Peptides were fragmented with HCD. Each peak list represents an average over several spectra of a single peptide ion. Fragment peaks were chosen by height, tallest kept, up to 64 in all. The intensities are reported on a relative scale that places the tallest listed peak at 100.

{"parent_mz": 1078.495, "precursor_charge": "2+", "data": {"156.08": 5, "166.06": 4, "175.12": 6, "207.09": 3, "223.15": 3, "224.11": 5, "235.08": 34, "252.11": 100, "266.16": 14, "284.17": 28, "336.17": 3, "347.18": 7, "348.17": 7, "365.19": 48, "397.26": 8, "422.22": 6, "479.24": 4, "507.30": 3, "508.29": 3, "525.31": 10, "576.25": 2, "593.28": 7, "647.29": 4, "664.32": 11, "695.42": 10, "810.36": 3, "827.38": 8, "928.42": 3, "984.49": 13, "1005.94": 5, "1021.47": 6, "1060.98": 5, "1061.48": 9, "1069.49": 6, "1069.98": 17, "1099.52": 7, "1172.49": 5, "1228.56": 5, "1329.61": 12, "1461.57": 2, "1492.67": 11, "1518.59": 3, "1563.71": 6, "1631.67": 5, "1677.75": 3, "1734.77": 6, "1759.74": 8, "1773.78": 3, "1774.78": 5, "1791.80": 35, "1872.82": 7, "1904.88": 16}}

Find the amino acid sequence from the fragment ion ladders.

Since the precursor at m/z 1078.495 has charge 2+, its neutral mass is 2154.975 Da.

Starting from water plus a proton (19.018), the y series reads from the C-terminus:
y2 284.17: +265.15 = a gap that fits H + K (order open)
y3 397.26: +113.09 = L/I
y4 525.31: +128.05 = Q
y6 695.42: +170.11 = a gap that fits A + V, or G + L/I (order open)
y8 984.49: +289.07 = a gap that fits C + W (order open)
y9 1099.52: +115.03 = D
y10 1228.56: +129.04 = E
y11 1329.61: +101.05 = T
y12 1492.67: +163.06 = Y
y13 1563.71: +71.04 = A
y14 1677.75: +114.04 = N
y15 1734.77: +57.02 = G
y16 1791.80: +57.03 = G
y17 1904.88: +113.08 = L/I
From the last y ion up to MH+: 251.10 = a gap that fits H + N (order open)

Reading from the N-terminal end, the b series starts at a proton (1.007):
b2 252.11: +251.10 = a gap that fits H + N (order open)
b3 365.19: +113.08 = L/I
b4 422.22: +57.03 = G
b5 479.24: +57.02 = G
b6 593.28: +114.04 = N
b7 664.32: +71.04 = A
b8 827.38: +163.06 = Y
b9 928.42: +101.04 = T
b11 1172.49: +244.07 = a gap that fits D + E, or M(+15.99) + P (order open)
b13 1461.57: +289.08 = a gap that fits C + W (order open)
b14 1518.59: +57.02 = G
b15 1631.67: +113.08 = L/I
b16 1759.74: +128.07 = Q
b17 1872.82: +113.08 = L/I
Whole peptide (MH+, less water) minus the last b ion: 265.15 = a gap that fits H + K (order open)

Reading, N- to C-terminus: [251.10 Da]LGGNAYTED[289.08 Da]GLQL[265.15 Da] (unresolved stretches are given as masses). Each L may be isoleucine.

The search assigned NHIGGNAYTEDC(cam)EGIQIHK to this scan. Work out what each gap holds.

Gap 251.10 -> NH (251.102)
Gap 289.08 -> C(cam)E (289.073)
Gap 265.15 -> HK (265.154)
The whole peptide comes to 2154.975 Da, against 2154.975 measured.

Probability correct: 0.99
Fragment annotation: y2 = 284.17, y3 = 397.26, y4 = 525.31, y6 = 695.42, y8 = 984.49, y9 = 1099.52, y10 = 1228.56, y11 = 1329.61, y12 = 1492.67, y13 = 1563.71, y14 = 1677.75, y15 = 1734.77, y16 = 1791.80, y17 = 1904.88, y18++ = 1021.47, b2 = 252.11, b3 = 365.19, b4 = 422.22, b5 = 479.24, b6 = 593.28, b7 = 664.32, b8 = 827.38, b9 = 928.42, b11 = 1172.49, b13 = 1461.57, b14 = 1518.59, b15 = 1631.67, b16 = 1759.74, b17 = 1872.82, y2-H2O = 266.16, y4-H2O = 507.30, y4-NH3 = 508.29, y16-H2O = 1773.78, y16-NH3 = 1774.78, b2-NH3 = 235.08, b3-H2O = 347.18, b3-NH3 = 348.17, b6-NH3 = 576.25, b7-NH3 = 647.29, b8-NH3 = 810.36, a2 = 224.11, precursor-H2O++ = 1069.49, precursor-NH3++ = 1069.98